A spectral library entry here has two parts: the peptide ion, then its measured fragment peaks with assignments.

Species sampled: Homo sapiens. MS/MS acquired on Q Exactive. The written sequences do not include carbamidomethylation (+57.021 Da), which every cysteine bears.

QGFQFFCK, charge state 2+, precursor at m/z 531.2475
84.045 219 immonium Q-NH3
84.081 194 immonium K-NH3
86.097 465
101.071 275 a1+
102.055 44
110.071 115
120.081 999 immonium F
129.102 238 y1-H2O+
130.086 154 y1-NH3+
133.043 179 immonium C(cam)
136.075 55
141.066 29
147.112 266 y1+
157.133 31
158.092 43 a2+
165.102 120
167.092 34
168.076 95 b2-H2O+
169.060 67 b2-NH3+
175.119 58
177.101 44
183.112 27
185.164 41
186.087 79 b2+
195.088 43
200.139 44
201.123 107
228.134 66
229.118 46
231.112 31
239.113 118
272.103 38
276.133 117 int FQ
288.132 94
290.114 61 y2-NH3+
291.166 40
307.142 445 y2+
308.105 66 int FC
315.144 37 b3-H2O+
316.127 105 b3-NH3+
333.154 151 b3+
352.197 31
406.183 28
423.200 43 int FQF
443.202 86 b4-H2O+
444.186 94 b4-NH3+
454.210 219 y3+
522.240 222 prec-H2O++
562.272 40
579.328 59
590.269 115 b5-H2O+
591.262 57 b5-H2O+ isotope
601.278 244 y4+
635.351 49
699.338 49
709.340 33
712.310 180 y5-NH3+
729.334 63 y5+
734.418 31
737.337 55 b6-H2O+
812.417 30
876.402 43 y6+
911.486 29
933.430 49 y7+
Confidence: very high

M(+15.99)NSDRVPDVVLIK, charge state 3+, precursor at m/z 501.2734
110.071 598
120.081 423
127.086 68
129.102 580 y1-H2O+
130.086 427 y1-NH3+
131.118 90
136.076 376
147.113 726 y1+
153.066 72
155.082 160
157.134 76
159.076 100
159.091 157
175.119 228
181.061 67
185.165 557
187.144 85 y3++
197.128 68
199.180 123
201.123 77
213.086 115
213.159 239
217.064 153
242.150 77
260.197 324 y2+
262.084 76 b2+
272.170 105
288.202 78
291.167 70
296.151 77
312.155 66 int VPD
317.682 90
324.143 72
346.162 69
373.280 182 y3+
392.252 197 y7++
394.718 999
438.233 100
472.348 136 y4+
474.267 187
479.940 140 prec-CH4SO+++
483.734 111
495.599 80 prec-NH3+++
511.187 67
515.735 73 b9++
524.312 91 int PDVVL
533.268 119
571.416 100 y5+
610.262 72
620.866 248 y11++
634.358 163
660.862 76
675.338 70
676.336 113
677.887 149 y12++
682.880 116
683.378 189
686.443 103 y6+
691.380 234
759.424 187
783.498 141 y7+
788.430 562
862.416 152
863.414 161
Confidence: very high

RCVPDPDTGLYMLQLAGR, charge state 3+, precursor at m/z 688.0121
143.118 98
147.113 83
157.133 74
158.092 75 y1-NH3+
173.128 94
175.119 222 y1+
185.165 147
187.144 87
199.180 135
201.123 112
213.087 245 int PD
213.160 73
215.139 63
217.136 139 int ML-CO
219.113 87
227.175 96
232.140 323 y2+
242.150 138 int LQ
245.130 65 int ML
249.159 149 int LY-CO
253.129 105
267.115 141 int YM-CO
276.103 63
277.154 125 int LY
295.111 95 int YM
296.124 133
303.177 269 y3+
361.191 67
388.215 65 a3+
389.182 79
416.207 217 b3+
416.261 367 y4+
462.204 71 b8-H2O++
490.716 252 b9-H2O++
499.720 80 b9++
519.791 76
526.312 65
527.298 100 y5-NH3+
538.307 61
544.320 481 y5+
556.255 104
628.286 999 b5+
637.794 81 b11++
657.404 789 y6+
696.821 63
697.327 89
776.430 155
788.445 714 y7+
840.364 254 b7+
851.428 69
875.500 182
888.520 73
927.538 65
951.507 790 y8+
988.582 105
998.434 623 b9+
1056.603 70
1064.583 86 y9+
1075.599 123
1083.525 145 a10+
1111.518 490 b10+
1121.615 150 y10+
1274.581 150 b11+
1405.621 66 b12+
Confidence: very high

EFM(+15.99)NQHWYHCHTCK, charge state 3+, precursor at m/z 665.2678
147.113 535 y1+
159.091 165 immonium W
175.119 189
186.091 113
198.087 109
231.112 819
240.134 130
249.123 987 a2+
259.107 197 b2-H2O+
262.086 217 int M(+15.99)N
277.118 160 b2+
289.132 121 y2-H2O+
298.097 159 int HC
307.143 649 y2+
342.144 157
353.143 114 y5++
359.172 124
380.168 121 int NQH
406.142 471 b3-H2O+
408.189 437 y3+
421.673 314 y6++
487.207 113 int HWY
503.206 169 y7++
545.250 316 y4+
552.233 172
558.794 111
573.564 143
596.246 225 y8++
601.318 326
602.312 227
619.275 999
622.254 115 y13+++
626.251 137
631.926 114
632.256 372
632.822 404
633.334 244
637.931 398
653.924 127
656.316 142
657.334 133
657.829 193
659.268 282 prec-H2O+++
705.279 542 y5+
711.287 149
720.292 280 y10-NH3++
720.784 196 y10-NH3++ isotope
739.305 113 b6-CH4SO+
740.305 118
768.804 123
777.310 183 y11-NH3++
785.300 131 b6-H2O+
785.822 337 y11++
786.319 384 y11++ isotope
803.319 124 b6+
827.344 318 y12-CH4SO++
842.338 444 y6+
850.837 127 y12-NH3++
859.329 172 y12++
859.846 273
1005.397 346 y7+
1090.550 106
1134.456 116 b8-H2O+
1191.473 220 y8+
Confidence: very high

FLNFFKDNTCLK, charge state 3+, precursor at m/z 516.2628
110.071 52
120.081 999 immonium F
129.102 198 y1-H2O+
130.086 55 y1-NH3+
133.043 26 immonium C(cam)
133.086 52
136.075 129
141.066 27
147.112 103 y1+
150.058 49
155.070 44
159.076 53
171.149 59
175.119 58
177.112 37
183.113 27
185.165 65
187.071 68
187.144 48
199.144 62
199.180 92
201.123 65
215.139 28
219.112 31
227.174 26
228.134 52 int LN
231.113 28
233.164 282 a2+
234.123 102 int NF-CO
243.135 23
244.165 35
249.123 47
260.196 43 y2+
261.160 61 b2+
262.118 52 int NF
276.169 32 int FK
287.147 24
292.129 59
359.723 27
374.207 25
375.204 45 b3+
377.248 41
389.214 29
409.184 28 int NFF
439.197 33
456.317 39
460.229 33
499.271 60
500.243 34
513.258 25 y8++
586.791 40 y9++
615.406 30
635.306 84
635.797 25
643.812 59 y10++
664.337 35
700.353 29 y11++
717.439 25
742.421 25
750.342 128 y6+
770.415 46
806.451 84
878.437 58 y7+
1025.509 48 y8+
Confidence: very high